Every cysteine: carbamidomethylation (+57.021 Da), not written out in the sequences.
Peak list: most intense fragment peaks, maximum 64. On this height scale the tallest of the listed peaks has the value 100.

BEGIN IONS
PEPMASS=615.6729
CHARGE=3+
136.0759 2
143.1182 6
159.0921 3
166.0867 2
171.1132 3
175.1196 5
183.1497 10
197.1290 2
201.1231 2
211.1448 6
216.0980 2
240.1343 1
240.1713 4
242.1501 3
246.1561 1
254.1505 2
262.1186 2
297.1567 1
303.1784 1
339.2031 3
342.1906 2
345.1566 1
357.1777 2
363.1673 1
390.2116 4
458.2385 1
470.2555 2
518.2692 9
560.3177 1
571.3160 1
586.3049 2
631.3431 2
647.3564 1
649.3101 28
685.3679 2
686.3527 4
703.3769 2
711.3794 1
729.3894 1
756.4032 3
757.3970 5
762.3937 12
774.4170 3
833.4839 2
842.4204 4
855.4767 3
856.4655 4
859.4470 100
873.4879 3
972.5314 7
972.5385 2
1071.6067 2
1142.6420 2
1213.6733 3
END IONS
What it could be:
  GLFNTVAAVLPIMQSQR	secure
Modifications: none
Explained intensity: 85%
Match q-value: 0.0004
Neutral mass: 1843.997 Da
Stretches of unproven order: G1-L2, F3-V6
Fragment assignments: {"y1 +R": 175.12, "y2 +Q": 303.18, "y3 +S": 390.21, "y4 +Q": 518.27, "y5 +M": 649.31, "y6 +I": 762.39, "y7 +P": 859.45, "y8 +L": 972.53, "y9 +V": 1071.61, "y10 +A": 1142.64, "y11 +A": 1213.67, "b2 +GL": 171.11, "b7": 703.38, "b8 +A": 774.42, "b9 +V": 873.49, "y7-17": 842.42, "b7-18": 685.37, "b7-17": 686.35, "b8-18": 756.40, "b8-17": 757.40, "b9-18": 855.48, "b9-17": 856.47, "a2": 143.12, "internal-LP-28": 183.15, "internal-TV": 201.12, "internal-LP": 211.14, "internal-NT": 216.10, "internal-VAA": 242.15, "internal-FN": 262.12, "internal-PIM": 342.19, "internal-FNT-18": 345.16, "internal-FNT": 363.17}

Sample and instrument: Sample: Enterobacter cloacae. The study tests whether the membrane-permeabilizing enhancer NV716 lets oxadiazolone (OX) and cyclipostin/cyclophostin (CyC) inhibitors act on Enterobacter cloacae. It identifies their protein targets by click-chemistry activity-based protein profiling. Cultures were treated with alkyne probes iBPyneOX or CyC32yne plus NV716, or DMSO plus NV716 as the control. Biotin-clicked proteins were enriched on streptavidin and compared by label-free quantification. Sample details: strain: ATCC 23355; material: cell lysate; extract: streptavidin enrichment of click-labelled proteins. Protein digestion was performed with trypsin. The mass spectrometer used for acquisition was Q Exactive Plus. Fragment peaks have been charge-reduced to 1+ wherever their charge could be determined.